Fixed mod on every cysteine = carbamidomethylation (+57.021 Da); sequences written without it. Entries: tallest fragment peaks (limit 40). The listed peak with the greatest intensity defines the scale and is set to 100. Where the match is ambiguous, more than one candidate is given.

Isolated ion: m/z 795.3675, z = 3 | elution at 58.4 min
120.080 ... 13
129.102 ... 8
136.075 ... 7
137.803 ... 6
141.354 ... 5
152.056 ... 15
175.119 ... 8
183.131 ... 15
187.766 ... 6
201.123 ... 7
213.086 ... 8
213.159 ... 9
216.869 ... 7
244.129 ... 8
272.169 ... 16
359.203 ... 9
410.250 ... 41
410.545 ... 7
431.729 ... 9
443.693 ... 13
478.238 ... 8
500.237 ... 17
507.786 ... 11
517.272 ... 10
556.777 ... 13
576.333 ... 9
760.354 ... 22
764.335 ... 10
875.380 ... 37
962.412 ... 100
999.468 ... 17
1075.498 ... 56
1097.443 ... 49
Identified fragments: y9 962.41; y10 1075.50; b9 1097.44; b4-H3PO4 410.25; y8 875.38; y7 760.35; b9-H3PO4 999.47; y5-NH3 500.24; y2 272.17; b8-H3PO4²⁺ 443.69; b10-H3PO4²⁺ 556.78; y5 517.27; y3 359.20; int IV 213.16; y1 175.12; int PD 213.09; int LS 201.12
Possible sequences:
1. GRLT[Phospho]PS[Phospho]PDIIVLSDNEASSPR: 99%
Calculated monoisotopic mass: 2383.0822 Da; Precursor mass error: -0.6 ppm; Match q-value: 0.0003; Protein's organism: Homo sapiens; Order not fixed by the main ion series: G1-I9, I10-V11, N15-E16, A17-S18

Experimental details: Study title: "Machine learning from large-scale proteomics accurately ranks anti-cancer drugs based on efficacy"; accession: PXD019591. Organism of origin: Homo sapiens. Sample conditions: material: cancer cell line. Cleavage enzyme: trypsin. Which instrument? Q Exactive Plus.